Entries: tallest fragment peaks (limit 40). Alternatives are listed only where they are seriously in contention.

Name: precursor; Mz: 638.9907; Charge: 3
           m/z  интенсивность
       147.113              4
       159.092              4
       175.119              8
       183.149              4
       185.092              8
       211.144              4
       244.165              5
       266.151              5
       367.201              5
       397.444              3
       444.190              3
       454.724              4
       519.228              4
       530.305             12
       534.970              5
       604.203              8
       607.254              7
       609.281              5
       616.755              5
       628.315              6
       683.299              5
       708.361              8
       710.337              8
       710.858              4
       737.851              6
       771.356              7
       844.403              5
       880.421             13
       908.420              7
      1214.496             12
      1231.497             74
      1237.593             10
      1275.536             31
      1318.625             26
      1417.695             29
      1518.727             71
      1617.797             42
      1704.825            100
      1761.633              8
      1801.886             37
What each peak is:
y17: 1704.825
y15: 1518.727
y16: 1617.797
y18: 1801.886
y14: 1417.695
y13: 1318.625
PS internal: 185.092
y1: 175.119
y17-NH3^2: 844.403
y12^2: 609.281
b2: 211.144
a2: 183.149
First choice: IPSVTVTGGEAQEGSNGRR [0.90]
Molecular formula: C77H131N27O30 | Share of listed intensity explained: 55% | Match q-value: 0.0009 | Source protein: Rab family GTPase (VPS21, Q59X89) | Location: 180-198 | Measured neutral mass: 1913.950 Da | Order not fixed by the main ion series: G8-R18

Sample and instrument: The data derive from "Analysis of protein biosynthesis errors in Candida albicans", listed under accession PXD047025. Species sampled: Candida albicans. Protease: trypsin. The data come from Q Exactive.